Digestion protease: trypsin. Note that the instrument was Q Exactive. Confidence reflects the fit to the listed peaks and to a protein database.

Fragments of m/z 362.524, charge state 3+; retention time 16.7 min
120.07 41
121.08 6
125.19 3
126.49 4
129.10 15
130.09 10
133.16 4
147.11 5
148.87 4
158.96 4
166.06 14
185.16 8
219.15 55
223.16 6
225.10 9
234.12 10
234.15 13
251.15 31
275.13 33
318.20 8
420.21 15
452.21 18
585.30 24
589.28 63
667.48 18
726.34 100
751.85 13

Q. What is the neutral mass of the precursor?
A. 1084.550 Da; that is (m/z − 1.00728) times 3.

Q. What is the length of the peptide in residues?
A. It contains 9 residues.

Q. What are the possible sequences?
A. FVIHHSMSK (99%)

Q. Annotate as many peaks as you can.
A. 726.34 -> y6+, 589.28 -> y5+, 219.15 -> a2+, 275.13 -> int HH, 251.15 -> int IH, 452.21 -> y4+, 129.10 -> y1-H2O+, 420.21 -> y7++, 234.15 -> y2+, 130.09 -> y1-NH3+, 225.10 -> int HS, 223.16 -> int IH-CO, 147.11 -> y1+

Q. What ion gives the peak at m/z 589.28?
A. It is y5+ at m/z 589.28: the last 5 residues (HSMSK), charge 1+.

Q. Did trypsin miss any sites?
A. None present.